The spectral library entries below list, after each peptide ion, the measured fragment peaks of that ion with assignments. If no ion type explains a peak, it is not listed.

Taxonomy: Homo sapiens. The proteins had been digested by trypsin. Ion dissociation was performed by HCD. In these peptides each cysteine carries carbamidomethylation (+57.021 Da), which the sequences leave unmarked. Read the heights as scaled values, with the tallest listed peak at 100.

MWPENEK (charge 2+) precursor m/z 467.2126
129.1026; 3 y1-H2O
147.1138; 2 y1
159.0924; 6 W immonium
290.1335; 48 a2
318.1286; 27 b2
341.1470; 2 internal PEN
390.1998; 7 y3
470.1895; 6 internal PENE
598.2908; 2 y5-H2O
616.2975; 100 y5
802.3763; 3 y6
Confidence: 0.90

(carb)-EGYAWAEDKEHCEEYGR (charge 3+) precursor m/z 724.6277
136.0758; 79 Y immonium
145.0608; 10 a1
159.0919; 26 W immonium
173.0557; 33 b1
175.1191; 15 y1
193.0976; 13 internal GY-CO
221.0920; 11 internal GY
230.0771; 29 b2
230.1288; 10 internal AW-CO
232.1409; 7 y2
244.1298; 7 internal DK
258.1236; 16 internal AW
292.1289; 8 internal GYA
332.1250; 8 internal EYG-H2O
350.1358; 7 internal EYG
365.1461; 26 a3
373.1721; 5 internal EDK
393.1406; 28 b3
395.2033; 18 y3
464.1782; 11 b4
475.6951; 6 y7²⁺
502.1939; 5 internal WAED
524.2460; 9 y4
604.2615; 24 y9²⁺
653.2849; 11 y5
661.7762; 20 y10²⁺
717.2922; 11 y11-H2O²⁺
726.2958; 29 y11²⁺
761.8151; 100 y12²⁺
813.3192; 33 y6
845.8448; 9 y13-H2O²⁺
846.3407; 13 y13-NH3²⁺
854.8544; 70 y13²⁺
890.3729; 48 y14²⁺
950.3790; 49 y7
971.9057; 10 y15²⁺
1000.4138; 23 y16²⁺
1079.4210; 36 y8
1207.5138; 12 y9
1322.5461; 12 y10
1451.5887; 15 y11
1522.6246; 17 y12
Confidence: 0.99

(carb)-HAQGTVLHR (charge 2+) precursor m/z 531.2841
110.0717; 100 H immonium
112.0873; 2 R-NH3 immonium
153.0776; 39 a1
158.0928; 5 y1-NH3
175.1194; 47 y1
181.0725; 34 b1
251.1512; 4 internal LH
252.1099; 45 b2
295.1522; 15 y2-NH3
312.1789; 12 y2
363.1422; 16 b3-NH3
408.2367; 6 y3-NH3
420.1640; 3 b4-NH3
425.2633; 10 y3
524.3322; 9 y4
625.3807; 8 y5
664.3917; 4 y6-H2O
665.3737; 4 y6-NH3
682.4020; 55 y6
792.4514; 6 y7-H2O
793.4352; 14 y7-NH3
810.4620; 43 y7
863.4893; 2 y8-H2O
864.4743; 6 y8-NH3
881.4994; 53 y8
Confidence: 0.99